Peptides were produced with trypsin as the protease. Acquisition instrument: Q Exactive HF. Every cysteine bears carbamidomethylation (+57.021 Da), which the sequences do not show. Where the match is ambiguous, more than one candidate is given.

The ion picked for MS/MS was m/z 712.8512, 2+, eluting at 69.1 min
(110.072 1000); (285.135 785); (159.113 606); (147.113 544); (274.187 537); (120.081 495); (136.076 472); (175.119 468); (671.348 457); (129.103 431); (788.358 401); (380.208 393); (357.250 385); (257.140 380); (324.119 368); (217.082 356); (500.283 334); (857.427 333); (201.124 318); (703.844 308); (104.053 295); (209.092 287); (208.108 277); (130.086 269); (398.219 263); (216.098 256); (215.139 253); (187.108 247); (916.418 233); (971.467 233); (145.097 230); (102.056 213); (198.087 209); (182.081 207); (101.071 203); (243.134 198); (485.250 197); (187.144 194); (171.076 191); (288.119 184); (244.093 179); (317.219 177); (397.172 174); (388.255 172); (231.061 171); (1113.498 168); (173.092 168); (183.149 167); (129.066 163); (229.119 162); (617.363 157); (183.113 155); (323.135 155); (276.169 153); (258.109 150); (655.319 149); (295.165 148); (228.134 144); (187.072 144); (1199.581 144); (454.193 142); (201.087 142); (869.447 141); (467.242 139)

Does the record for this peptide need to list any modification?
No modification to report.

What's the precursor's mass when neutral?
From (m/z − 1.00728) × 2 we get 1423.688 Da.

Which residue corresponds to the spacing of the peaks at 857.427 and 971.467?
Taking the difference yields 114.040, in agreement with asparagine (N), residue mass 114.043.

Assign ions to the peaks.
y1 at 175.119 | y2 at 274.187 | y4 at 500.283 | y6 at 671.348 | y7 at 857.427 | y8 at 971.467 | y10 at 1199.581 | b2-H2O at 208.108 | b2-NH3 at 209.092 | b3-H2O at 323.135 | b3-NH3 at 324.119 | a1 at 101.071 | parent-H2O^2+ at 703.844 | Imm-E at 102.056

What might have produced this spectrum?
QPDLNWGNPEVR, 99%

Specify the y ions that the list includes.
y1, y2, y4, y6, y7, y8 and y10.

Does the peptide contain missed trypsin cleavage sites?
Missed sites: 0.